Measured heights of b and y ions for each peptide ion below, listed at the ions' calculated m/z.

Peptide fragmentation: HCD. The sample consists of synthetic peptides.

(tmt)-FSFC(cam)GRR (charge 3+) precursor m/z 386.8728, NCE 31
828.3912 / 5% <b5>
782.3726 / 5% <y6>
771.3697 / 4% <b4>
695.3406 / 2% <y5>
611.3391 / 31% <b3>
548.2722 / 6% <y4>
492.7498 / 18% <b6²⁺>
464.2707 / 100% <b2>
391.6899 / 24% <y6²⁺>
388.2415 / 8% <y3>
377.2386 / 35% <b1>
348.1739 / 6% <y5²⁺>
274.6397 / 5% <y4²⁺>
194.6244 / 10% <y3²⁺>
175.1190 / 51% <y1>
166.1137 / 1% <y2²⁺>

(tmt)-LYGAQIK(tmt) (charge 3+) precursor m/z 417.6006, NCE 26
762.4348 / 8% <b5>
745.4769 / 5% <y5>
634.3762 / 32% <b4>
617.4184 / 48% <y3>
563.3391 / 37% <b3>
506.3176 / 41% <b2>
489.3598 / 93% <y2>
376.2757 / 100% <y1>
309.2128 / 5% <y3²⁺>
245.1835 / 3% <y2²⁺>

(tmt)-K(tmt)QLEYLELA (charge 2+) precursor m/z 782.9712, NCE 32
1362.8033 / 1% <b7>
1233.7607 / 2% <b6>
1120.6766 / 3% <b5>
957.6133 / 4% <b4>
828.5707 / 1% <b3>
738.4473 / 17% <b8²⁺>
715.4867 / 2% <b2>
681.9053 / 100% <b7²⁺>
617.3840 / 50% <b6²⁺>
587.4281 / 3% <b1>
560.8420 / 65% <b5²⁺>
479.3103 / 54% <b4²⁺>
332.1816 / 1% <y3>
203.1390 / 8% <y2>

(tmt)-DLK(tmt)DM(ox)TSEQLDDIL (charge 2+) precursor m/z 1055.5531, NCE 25
1522.7823 / 2% <b9>
1394.7238 / 3% <b8>
1265.6812 / 1% <b7>
1180.5402 / 2% <y10>
1178.6492 / 2% <b6>
990.0058 / 72% <b13²⁺>
933.4638 / 100% <b12²⁺>
930.5660 / 13% <b4>
875.9503 / 35% <b11²⁺>
818.4368 / 16% <b10²⁺>
815.5391 / 2% <b3>
761.8948 / 12% <b9²⁺>
716.3825 / 1% <y6>
697.8655 / 5% <b8²⁺>
633.3442 / 3% <b7²⁺>
345.1971 / 8% <b1>

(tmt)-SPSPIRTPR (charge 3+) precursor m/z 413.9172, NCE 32
739.4573 / 1% <y6>
711.4238 / 1% <b5>
533.3163 / 3% <b8²⁺>
501.2870 / 23% <b3>
484.7899 / 2% <b7²⁺>
462.2747 / 10% <y8²⁺>
434.2661 / 2% <b6²⁺>
414.2550 / 100% <b2>
413.7483 / 4% <y7²⁺>
373.2194 / 4% <y3>
370.2323 / 3% <y6²⁺>
317.2022 / 9% <b1>
272.1717 / 3% <y2>
175.1190 / 10% <y1>

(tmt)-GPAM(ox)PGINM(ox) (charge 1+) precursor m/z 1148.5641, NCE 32
983.5182 / 19% <b8>
869.4752 / 26% <b7>
862.3798 / 2% <y8>
756.3912 / 15% <b6>
699.3697 / 2% <b5>
694.2899 / 2% <y6>
602.3170 / 100% <b4>
547.2545 / 44% <y5>
455.2816 / 73% <b3>
384.2444 / 5% <b2>
287.1917 / 20% <b1>
280.0962 / 7% <y2>

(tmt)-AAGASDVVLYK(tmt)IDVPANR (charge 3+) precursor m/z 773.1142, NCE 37
1417.8364 / 6% <y10>
1304.7524 / 6% <y9>
1176.6462 / 3% <b10>
1141.6891 / 6% <y8>
1072.1118 / 6% <b17²⁺>
1013.5829 / 6% <b9>
1009.0676 / 9% <y17²⁺>
973.5491 / 6% <y16²⁺>
931.0454 / 12% <b14²⁺>
900.4988 / 16% <b8>
881.5112 / 81% <b13²⁺>
823.9977 / 6% <b12²⁺>
808.4903 / 16% <y12²⁺>
801.4304 / 25% <b7>
784.4312 / 12% <y7>
767.4557 / 31% <b11²⁺>
758.9561 / 6% <y11²⁺>
709.4219 / 12% <y10²⁺>
702.3620 / 47% <b6>
671.3471 / 12% <y6>
652.8798 / 9% <y9²⁺>
587.3350 / 3% <b5>
571.3481 / 3% <y8²⁺>
556.3202 / 100% <y5>
500.3030 / 9% <b4>
457.2518 / 34% <y4>
429.2659 / 6% <b3>
372.2444 / 12% <b2>
301.2073 / 19% <b1>
175.1190 / 22% <y1>

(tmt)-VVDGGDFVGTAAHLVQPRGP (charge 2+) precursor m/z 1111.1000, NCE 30
1678.8660 / 33% <y17>
1449.7961 / 22% <y14>
1318.6841 / 11% <b12>
1203.6593 / 33% <y12>
1045.5901 / 11% <y10>
1025.0576 / 11% <b18²⁺>
1018.5406 / 22% <b8>
974.5530 / 11% <y9>
919.4723 / 11% <b7>
903.5159 / 11% <y8>
898.4807 / 11% <b16²⁺>
772.4039 / 44% <b6>
766.4570 / 11% <y7>
653.3729 / 11% <y6>
554.3045 / 22% <y5>
543.3340 / 100% <b3>
428.3070 / 22% <b2>
426.2459 / 33% <y4>
329.2386 / 44% <b1>

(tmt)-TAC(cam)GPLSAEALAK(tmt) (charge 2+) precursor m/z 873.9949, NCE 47
1187.5928 / 3% <b10>
1128.6826 / 1% <y9>
1116.5557 / 9% <b9>
987.5131 / 6% <b8>
918.5458 / 4% <y7>
916.4760 / 15% <b7>
831.5137 / 3% <y6>
829.4440 / 12% <b6>
760.4766 / 5% <y5>
716.3599 / 6% <b5>
631.4340 / 12% <y4>
619.3071 / 51% <b4>
562.2856 / 45% <b3>
560.3969 / 14% <y3>
447.3128 / 41% <y2>
402.2550 / 63% <b2>
376.2757 / 58% <y1>
331.2179 / 100% <b1>

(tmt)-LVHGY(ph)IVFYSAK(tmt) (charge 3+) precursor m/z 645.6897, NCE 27
1238.6536 / 3% <b8>
1091.5852 / 5% <b7>
1056.6292 / 1% <y7>
992.5168 / 3% <b6>
943.5450 / 6% <y6>
879.4327 / 1% <b5>
844.4766 / 31% <y5>
744.8781 / 3% <b10²⁺>
701.3621 / 6% <b9²⁺>
697.4082 / 39% <y4>
636.4031 / 1% <b4>
619.8304 / 38% <b8²⁺>
579.3816 / 4% <b3>
546.2963 / 100% <b7²⁺>
534.3448 / 46% <y3>
496.7620 / 80% <b6²⁺>
447.3128 / 19% <y2>
442.3227 / 1% <b2>
440.2200 / 41% <b5²⁺>
422.7419 / 2% <y5²⁺>
376.2757 / 13% <y1>
349.2077 / 2% <y4²⁺>
318.7052 / 2% <b4²⁺>

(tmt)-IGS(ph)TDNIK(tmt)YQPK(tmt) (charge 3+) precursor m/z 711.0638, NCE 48
764.4504 / 6% <y4>
674.9213 / 2% <y7²⁺>
601.3871 / 4% <y3>
561.3578 / 3% <y5²⁺>
473.3285 / 100% <y2>
400.2757 / 20% <b2>
376.2757 / 36% <y1>
343.2543 / 38% <b1>
237.1679 / 1% <y2²⁺>

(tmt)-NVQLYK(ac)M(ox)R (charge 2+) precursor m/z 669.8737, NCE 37
1164.6284 / 2% <b7>
1017.5930 / 28% <b6>
896.4658 / 3% <y6>
847.4875 / 55% <b5>
768.4073 / 3% <y5>
684.4242 / 95% <b4>
655.3232 / 2% <y4>
571.3401 / 100% <b3>
509.3002 / 2% <b6²⁺>
443.2816 / 53% <b2>
344.2131 / 91% <b1>
322.1544 / 3% <y2>
175.1190 / 76% <y1>

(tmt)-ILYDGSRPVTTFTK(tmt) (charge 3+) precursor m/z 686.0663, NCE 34
1022.6083 / 14% <y7>
857.4723 / 14% <y13²⁺>
826.4872 / 7% <y5>
800.9302 / 7% <y12²⁺>
734.4286 / 36% <b4>
661.8851 / 100% <y10²⁺>
624.3918 / 7% <y3>
517.7952 / 29% <b7²⁺>
477.3234 / 7% <y2>
456.3383 / 7% <b2>
376.2757 / 7% <y1>
343.2543 / 21% <b1>

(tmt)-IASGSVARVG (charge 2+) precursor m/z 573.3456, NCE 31
815.4824 / 13% <b7>
803.4370 / 72% <y9>
744.4453 / 28% <b6>
732.3999 / 23% <y8>
645.3769 / 32% <b5>
588.3464 / 4% <y6>
558.3448 / 21% <b4>
535.8296 / 30% <b9²⁺>
501.3144 / 12% <y5>
486.2954 / 100% <b8²⁺>
414.2914 / 24% <b2>
402.2459 / 3% <y4>
343.2543 / 53% <b1>
175.1077 / 11% <y2>